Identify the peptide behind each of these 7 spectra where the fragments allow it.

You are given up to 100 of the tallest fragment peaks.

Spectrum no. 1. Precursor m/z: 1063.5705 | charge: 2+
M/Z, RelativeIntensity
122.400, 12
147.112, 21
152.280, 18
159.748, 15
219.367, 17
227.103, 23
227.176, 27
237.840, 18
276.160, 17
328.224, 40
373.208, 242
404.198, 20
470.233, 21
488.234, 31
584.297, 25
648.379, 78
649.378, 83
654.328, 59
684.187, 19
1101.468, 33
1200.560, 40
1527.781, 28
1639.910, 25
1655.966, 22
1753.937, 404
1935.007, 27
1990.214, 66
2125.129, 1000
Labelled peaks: y1+ +K at 147.11, y2+ +E at 276.16, y3+ +P at 373.21, y4+ +D at 488.23, b2+ +LL at 227.18, b3+ +T at 328.22, b17+ at 1753.94, y4-H2O+ at 470.23
Suggested sequence: LLTLIVTGARDEEAGVDPEK (fairly confident, 90%)
Precursor mass error: -0.1 ppm
Explained intensity: 33%
Bond coverage: 6 of 19
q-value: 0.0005
Species: Trichoplusia ni
Precursor neutral mass: 2125.126 Da
Residues the ladder does not order: L4-V16

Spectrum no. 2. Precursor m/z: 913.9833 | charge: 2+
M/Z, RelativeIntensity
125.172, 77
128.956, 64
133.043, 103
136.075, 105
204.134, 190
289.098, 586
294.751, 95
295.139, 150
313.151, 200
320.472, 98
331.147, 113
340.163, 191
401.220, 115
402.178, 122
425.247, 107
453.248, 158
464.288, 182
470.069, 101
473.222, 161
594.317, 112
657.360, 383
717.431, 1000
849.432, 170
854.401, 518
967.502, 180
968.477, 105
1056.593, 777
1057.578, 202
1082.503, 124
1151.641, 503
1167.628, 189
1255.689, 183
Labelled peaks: y2+ +GK at 204.13, y4+ +FI at 464.29, y7+ +PGV at 717.43, y10+ +PNQ at 1056.59, y12+ +AQ at 1255.69, b3+ +GLC(cam) at 331.15, y11-NH3+ at 1167.63, internal-QPN at 340.16, internal-PGVF at 401.22, internal-C(cam)QLA at 473.22, C(cam) immonium at 133.04
Suggested sequence: GLC(cam)QLAQPNQPGVFIGK (fairly confident, 90%)
Precursor mass error: +0.6 ppm
Explained intensity: 44%
Bond coverage: 6 of 16
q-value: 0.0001
Species: Trichoplusia ni
Precursor neutral mass: 1825.952 Da
Residues the ladder does not order: G1-C3, Q4-L5, A6-Q7, P8-Q10, P11-V13, F14-I15, G16-K17

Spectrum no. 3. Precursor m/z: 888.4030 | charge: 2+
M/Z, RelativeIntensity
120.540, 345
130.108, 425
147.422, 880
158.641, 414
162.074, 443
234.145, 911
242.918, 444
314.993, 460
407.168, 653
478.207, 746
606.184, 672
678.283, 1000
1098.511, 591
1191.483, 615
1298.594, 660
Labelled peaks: y2+ +SK at 234.15, y10+ at 1098.51, y12+ +AE at 1298.59, b4+ at 407.17, b5+ +A at 478.21, b7+ +AE at 678.28, b12-H2O+ at 1191.48
Suggested sequence: (pyro)-QGTHAAEWGNSSYAVSK (fairly confident, 90%)
Precursor mass error: +0.2 ppm
Explained intensity: 56%
Bond coverage: 4 of 16
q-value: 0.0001
Species: Trichoplusia ni
Precursor neutral mass: 1774.791 Da
Residues the ladder does not order: Q1-H4, A6-E7, W8-V15, S16-K17

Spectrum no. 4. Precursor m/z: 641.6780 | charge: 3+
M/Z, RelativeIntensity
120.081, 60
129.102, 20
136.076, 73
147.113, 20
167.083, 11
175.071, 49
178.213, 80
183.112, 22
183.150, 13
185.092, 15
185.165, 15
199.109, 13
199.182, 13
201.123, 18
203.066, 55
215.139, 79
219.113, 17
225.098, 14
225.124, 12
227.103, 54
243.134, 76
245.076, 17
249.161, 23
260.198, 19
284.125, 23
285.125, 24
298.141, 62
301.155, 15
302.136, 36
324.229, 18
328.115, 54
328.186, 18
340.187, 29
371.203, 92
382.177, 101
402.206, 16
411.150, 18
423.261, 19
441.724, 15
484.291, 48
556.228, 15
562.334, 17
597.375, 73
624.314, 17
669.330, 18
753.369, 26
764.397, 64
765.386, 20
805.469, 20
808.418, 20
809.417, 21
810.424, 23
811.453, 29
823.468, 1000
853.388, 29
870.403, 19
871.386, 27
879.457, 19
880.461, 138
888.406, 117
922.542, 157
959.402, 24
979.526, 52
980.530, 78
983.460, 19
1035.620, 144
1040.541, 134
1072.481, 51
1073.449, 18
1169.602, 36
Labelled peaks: y1+ +K at 147.11, y3+ +HS at 371.20, y4+ +I at 484.29, y5+ +I at 597.38, y7+ +PE at 823.47, y8+ +V at 922.54, y9+ +L at 1035.62, b2+ +DS at 203.07, b9+ at 888.41, y1-H2O+ at 129.10, y7-H2O+ at 805.47, b3-H2O+ at 298.14, b9-H2O+ at 870.40, b9-NH3+ at 871.39, b17-NH3++ at 880.46, a2+ at 175.07, internal-SL-H2O at 183.11, internal-PE-CO at 199.11, internal-SL at 201.12, internal-EI-CO at 215.14, internal-HS at 225.10, internal-EI-H2O at 225.12, internal-PE at 227.10, internal-EI at 243.13, internal-PEI at 340.19
Suggested sequence: DSLNGTSNVLVPEIIHSK (fairly confident, 90%)
Precursor mass error: +0.7 ppm
Explained intensity: 62%
Bond coverage: 8 of 17
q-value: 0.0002
Species: Trichoplusia ni
Precursor neutral mass: 1922.012 Da
Residues the ladder does not order: D1-S2, L3-V9, P12-E13, H16-S17

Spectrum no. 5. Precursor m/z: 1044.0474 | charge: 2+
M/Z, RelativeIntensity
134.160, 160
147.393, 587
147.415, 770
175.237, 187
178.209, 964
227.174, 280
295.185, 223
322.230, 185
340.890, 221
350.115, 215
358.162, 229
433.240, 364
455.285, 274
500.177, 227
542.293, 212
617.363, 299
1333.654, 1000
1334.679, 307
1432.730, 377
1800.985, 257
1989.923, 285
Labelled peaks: y4+ at 433.24, y6+ +AL at 617.36, y13+ at 1333.65, y14+ +V at 1432.73, b2+ +LI at 227.17, b4+ +VE at 455.29, internal-VEE at 358.16
Suggested sequence: LIVEEAVSDDNSVVALSQAK (fairly confident, 90%)
Precursor mass error: +0.4 ppm
Explained intensity: 37%
Bond coverage: 6 of 19
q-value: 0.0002
Precursor neutral mass: 2086.080 Da
Residues the ladder does not order: V3-E4, E5-A6, S8-V14, A15-L16, S17-K20

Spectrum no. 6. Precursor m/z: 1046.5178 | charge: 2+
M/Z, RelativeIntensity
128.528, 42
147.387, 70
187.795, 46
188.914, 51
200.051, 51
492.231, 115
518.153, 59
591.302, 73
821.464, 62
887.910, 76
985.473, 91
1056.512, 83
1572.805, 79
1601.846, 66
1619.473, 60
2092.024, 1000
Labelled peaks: y4+ at 492.23, y5+ +V at 591.30, b9+ at 985.47, b10+ +A at 1056.51, precursor+ at 2092.02
Suggested sequence: SRNPSTLNDAINFAVSEEK (tentative, 60%)
Precursor neutral mass: 2091.021 Da

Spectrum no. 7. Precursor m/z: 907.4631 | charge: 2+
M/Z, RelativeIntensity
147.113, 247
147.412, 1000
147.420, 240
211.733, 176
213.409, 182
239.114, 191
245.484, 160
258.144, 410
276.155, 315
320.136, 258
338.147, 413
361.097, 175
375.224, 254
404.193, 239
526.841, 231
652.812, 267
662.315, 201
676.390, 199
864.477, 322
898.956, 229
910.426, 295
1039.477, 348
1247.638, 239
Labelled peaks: y1+ +K at 147.11, y2+ +E at 276.16, y3+ +V at 375.22, y6+ +TTV at 676.39, b3+ +EAH at 338.15, b8+ at 910.43, b9+ +E at 1039.48, y2-H2O+ at 258.14, b3-H2O+ at 320.14, b12-NH3++ at 662.32, precursor-NH3++ at 898.96, internal-HT at 239.11
Suggested sequence: EAHTQTIEEVTTVVEK (fairly confident, 90%)
Precursor mass error: +0.6 ppm
Explained intensity: 51%
Bond coverage: 7 of 15
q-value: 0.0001
Species: Trichoplusia ni
Precursor neutral mass: 1812.912 Da
Residues the ladder does not order: E1-H3, T4-E8, T11-V13

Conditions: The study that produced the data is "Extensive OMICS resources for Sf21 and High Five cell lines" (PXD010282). The study covers Spodoptera frugiperda and Trichoplusia ni. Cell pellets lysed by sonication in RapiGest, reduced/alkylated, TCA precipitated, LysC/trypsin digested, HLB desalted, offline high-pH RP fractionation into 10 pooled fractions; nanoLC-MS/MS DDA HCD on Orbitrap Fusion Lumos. The peptides come from proteins digested with trypsin. These are deconvoluted peaks, so an ion of higher charge, the precursor included, can appear at its 1+ m/z.